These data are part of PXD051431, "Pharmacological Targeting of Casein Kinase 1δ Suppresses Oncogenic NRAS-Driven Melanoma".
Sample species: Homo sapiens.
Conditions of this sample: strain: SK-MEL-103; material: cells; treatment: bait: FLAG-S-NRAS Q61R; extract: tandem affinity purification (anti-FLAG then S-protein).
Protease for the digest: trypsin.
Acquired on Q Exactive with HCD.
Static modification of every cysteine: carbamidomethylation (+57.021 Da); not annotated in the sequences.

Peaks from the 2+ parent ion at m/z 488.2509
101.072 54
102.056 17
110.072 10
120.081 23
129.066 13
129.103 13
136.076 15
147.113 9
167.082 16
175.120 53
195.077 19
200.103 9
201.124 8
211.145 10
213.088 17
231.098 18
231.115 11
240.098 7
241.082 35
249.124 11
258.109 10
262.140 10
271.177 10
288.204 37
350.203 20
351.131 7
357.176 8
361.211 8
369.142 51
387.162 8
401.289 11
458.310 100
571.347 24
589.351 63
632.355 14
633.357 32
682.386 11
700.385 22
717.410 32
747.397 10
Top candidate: EEQMGLLR, probability 0.99
Modifications: none | Molecular formula: C40H70N12O14S | Theoretical neutral mass: 974.4855 Da | Explained intensity: 61% | Cleavages seen: 6 of 7 | Species: Homo sapiens | Cleavage: one end was not made by the enzyme | Residues the ladder does not order: none
Assigned peaks:
101.072 54 Imm-Q
102.056 17 a1
110.072 10 ?
120.081 23 ?
129.066 13 ?
129.103 13 ?
136.076 15 ?
147.113 9 ?
167.082 16 ?
175.120 53 y1
195.077 19 ?
200.103 9 ?
201.124 8 ?
211.145 10 ?
213.088 17 ?
231.098 18 a2
231.115 11 ?
240.098 7 internal EQ-18
241.082 35 b2-18
249.124 11 ?
258.109 10 internal EQ
262.140 10 ?
271.177 10 y2-17
288.204 37 y2
350.203 20 ?
351.131 7 ?
357.176 8 ?
361.211 8 ?
369.142 51 b3-18
387.162 8 ?
401.289 11 y3
458.310 100 y4
571.347 24 ?
589.351 63 y5
632.355 14 ?
633.357 32 ?
682.386 11 ?
700.385 22 y6-17
717.410 32 y6
747.397 10 ?